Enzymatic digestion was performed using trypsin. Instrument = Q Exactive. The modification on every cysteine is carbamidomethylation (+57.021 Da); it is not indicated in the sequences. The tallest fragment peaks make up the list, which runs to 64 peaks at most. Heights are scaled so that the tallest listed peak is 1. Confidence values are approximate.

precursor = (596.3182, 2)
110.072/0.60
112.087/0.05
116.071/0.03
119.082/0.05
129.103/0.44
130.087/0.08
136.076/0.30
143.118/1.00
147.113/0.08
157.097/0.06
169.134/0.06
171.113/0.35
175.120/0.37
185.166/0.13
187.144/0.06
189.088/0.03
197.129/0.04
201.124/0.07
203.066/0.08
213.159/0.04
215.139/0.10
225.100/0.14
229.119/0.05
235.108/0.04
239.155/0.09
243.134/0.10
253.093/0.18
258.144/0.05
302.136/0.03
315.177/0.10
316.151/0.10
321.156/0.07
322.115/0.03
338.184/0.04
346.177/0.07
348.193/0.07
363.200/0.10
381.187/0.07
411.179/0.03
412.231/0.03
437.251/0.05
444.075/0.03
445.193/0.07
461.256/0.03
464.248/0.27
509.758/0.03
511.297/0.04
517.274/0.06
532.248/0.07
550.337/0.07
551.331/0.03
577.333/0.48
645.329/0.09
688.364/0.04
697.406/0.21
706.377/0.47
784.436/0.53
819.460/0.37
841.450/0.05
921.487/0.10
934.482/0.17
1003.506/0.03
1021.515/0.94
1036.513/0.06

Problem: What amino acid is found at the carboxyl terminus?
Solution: Arginine, R.

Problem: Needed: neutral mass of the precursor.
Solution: Take the m/z, subtract 1.00728, multiply what remains by 2, and you get 1190.622 Da.

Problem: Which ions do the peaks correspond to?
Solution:
* 175.120 = y1
* 363.200 = y3
* 464.248 = y4
* 577.333 = y5
* 706.377 = y6
* 819.460 = y7
* 934.482 = y8
* 1021.515 = y9
* 171.113 = b2
* 258.144 = b3
* 346.177 = y3-NH3
* 688.364 = y6-H2O
* 1003.506 = y9-H2O
* 143.118 = a2
* 187.144 = IT-CO internal
* 189.088 = TS internal
* 197.129 = IT-H2O internal
* 201.124 = DL-CO internal
* 203.066 = SD internal
* 215.139 = IT internal
* 229.119 = DL internal
* 243.134 = LE internal
* 302.136 = VSD internal
* 316.151 = SDL internal
* 445.193 = SDLE internal
* 112.087 = imm(R-NH3)

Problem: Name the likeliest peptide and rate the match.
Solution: AVSDLEITSTR
Certainty: 99%
Probable co-eluting peptide: GVDHSFIVYR [z=2] - b2 157.097, y2 338.184, y3 437.251, y4 550.337, y5 697.406, y6 784.436